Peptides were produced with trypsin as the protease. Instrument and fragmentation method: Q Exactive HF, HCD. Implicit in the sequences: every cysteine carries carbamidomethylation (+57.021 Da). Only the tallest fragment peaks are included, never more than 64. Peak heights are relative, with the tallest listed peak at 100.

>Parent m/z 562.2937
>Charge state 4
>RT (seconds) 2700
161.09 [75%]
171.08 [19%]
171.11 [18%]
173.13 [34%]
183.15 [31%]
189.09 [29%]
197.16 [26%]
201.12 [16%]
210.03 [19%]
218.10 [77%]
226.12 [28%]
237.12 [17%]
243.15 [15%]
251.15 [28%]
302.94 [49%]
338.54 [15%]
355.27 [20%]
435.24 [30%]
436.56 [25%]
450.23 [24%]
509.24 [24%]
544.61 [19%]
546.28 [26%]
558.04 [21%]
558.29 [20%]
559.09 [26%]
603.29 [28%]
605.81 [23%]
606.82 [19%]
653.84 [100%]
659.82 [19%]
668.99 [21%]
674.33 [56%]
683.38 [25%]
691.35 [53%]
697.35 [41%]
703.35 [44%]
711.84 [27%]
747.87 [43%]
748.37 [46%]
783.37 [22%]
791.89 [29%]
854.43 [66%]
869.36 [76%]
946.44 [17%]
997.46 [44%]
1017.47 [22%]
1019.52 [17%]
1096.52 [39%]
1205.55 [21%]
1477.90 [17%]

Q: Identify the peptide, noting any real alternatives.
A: KLLDENKSLSTYYQQCKK
Posterior probability: 99%

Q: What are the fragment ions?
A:
y3: 435.24
y5: 691.35
y6: 854.43
y7: 1017.47
y7++: 509.24
y9: 1205.55
y9++: 603.29
y10++: 659.82
y11++: 703.35
y15++: 946.44
y16+++: 668.99
b3: 355.27
y4-NH3: 546.28
y5-NH3: 674.33
b11-NH3++: 606.82
p-NH3++++: 558.04

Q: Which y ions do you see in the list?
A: y3, y5, y6, y7, y9, y10, y11, y15 and y16.

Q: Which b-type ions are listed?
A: b3.

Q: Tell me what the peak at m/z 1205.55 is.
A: mz=1205.55; ion=y9; description=the last 9 residues (STYYQQCKK), charge 1+

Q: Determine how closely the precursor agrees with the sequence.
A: Computed m/z 562.2926, giving +2.0 ppm error.